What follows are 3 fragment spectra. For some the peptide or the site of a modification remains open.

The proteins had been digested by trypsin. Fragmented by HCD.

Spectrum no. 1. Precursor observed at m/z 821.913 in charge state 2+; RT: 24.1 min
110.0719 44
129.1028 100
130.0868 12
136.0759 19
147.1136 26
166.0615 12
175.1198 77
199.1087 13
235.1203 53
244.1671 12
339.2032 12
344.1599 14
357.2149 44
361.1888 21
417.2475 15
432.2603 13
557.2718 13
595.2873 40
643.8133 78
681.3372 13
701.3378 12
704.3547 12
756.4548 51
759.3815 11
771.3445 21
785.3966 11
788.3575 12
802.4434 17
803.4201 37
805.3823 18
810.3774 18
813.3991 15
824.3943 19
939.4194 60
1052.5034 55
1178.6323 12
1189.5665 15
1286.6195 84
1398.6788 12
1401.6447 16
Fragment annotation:
175.1198  y1
681.3372  y6
810.3774  y7
939.4194  y8
1052.5034  y9
1189.5665  y10
595.2873  y10++
1286.6195  y11
643.8133  y11++
1401.6447  y12
357.2149  b3
339.2032  b3-H2O
813.3991  parent-NH3++
235.1203  internal-PH
110.0719  immonium H
Proposed sequence: KLDPHLEEQFSSGR 0.75

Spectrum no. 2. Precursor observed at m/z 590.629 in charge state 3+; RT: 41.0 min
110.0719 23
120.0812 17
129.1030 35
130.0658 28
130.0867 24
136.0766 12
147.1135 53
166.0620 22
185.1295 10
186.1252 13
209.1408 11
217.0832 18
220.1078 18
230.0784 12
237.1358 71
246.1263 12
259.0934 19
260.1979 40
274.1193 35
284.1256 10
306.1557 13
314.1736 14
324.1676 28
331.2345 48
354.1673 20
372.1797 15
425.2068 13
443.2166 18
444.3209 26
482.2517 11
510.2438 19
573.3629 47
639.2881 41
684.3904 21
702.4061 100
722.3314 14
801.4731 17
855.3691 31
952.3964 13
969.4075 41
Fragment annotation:
147.1135  y1
260.1979  y2
331.2345  y3
444.3209  y4
573.3629  y5
702.4061  y6
801.4731  y7
237.1358  b2
324.1676  b3
510.2438  b4
639.2881  b5
855.3691  b7
969.4075  b8
129.1030  y1-H2O
130.0867  y1-NH3
684.3904  y6-H2O
306.1557  b3-H2O
722.3314  b6-H2O
952.3964  b8-NH3
209.1408  a2
482.2517  a4
185.1295  internal-IA
217.0832  internal-TD
230.0784  internal-DN
246.1263  internal-SW-CO
259.0934  internal-EE
274.1193  internal-SW
314.1736  internal-EIA
354.1673  internal-EEI-H2O
372.1797  internal-EEI
443.2166  internal-EEIA
110.0719  immonium H
Proposed sequence: VHSWETDNVEEIALK 0.75

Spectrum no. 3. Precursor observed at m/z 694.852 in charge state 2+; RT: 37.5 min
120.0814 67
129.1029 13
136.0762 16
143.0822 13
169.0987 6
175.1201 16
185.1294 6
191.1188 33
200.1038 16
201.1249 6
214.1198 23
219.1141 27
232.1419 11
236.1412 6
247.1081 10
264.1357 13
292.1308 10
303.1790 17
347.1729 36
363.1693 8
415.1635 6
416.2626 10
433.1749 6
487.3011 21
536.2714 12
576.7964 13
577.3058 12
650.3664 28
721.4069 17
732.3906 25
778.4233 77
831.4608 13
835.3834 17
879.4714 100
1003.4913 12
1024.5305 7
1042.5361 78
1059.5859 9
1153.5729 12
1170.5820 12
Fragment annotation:
175.1201  y1
232.1419  y2
303.1790  y3
416.2626  y4
487.3011  y5
650.3664  y6
721.4069  y7
778.4233  y8
879.4714  y9
1042.5361  y10
219.1141  b2
347.1729  b3
1024.5305  y10-H2O
1153.5729  y11-NH3
576.7964  y11-H2O++
191.1188  a2
185.1294  internal-AI
200.1038  internal-AQ
264.1357  internal-QY-CO
292.1308  internal-QY
363.1693  internal-AQY
120.0814  immonium F
136.0762  immonium Y
Proposed sequence: FAQYTGAYAIAGR 0.75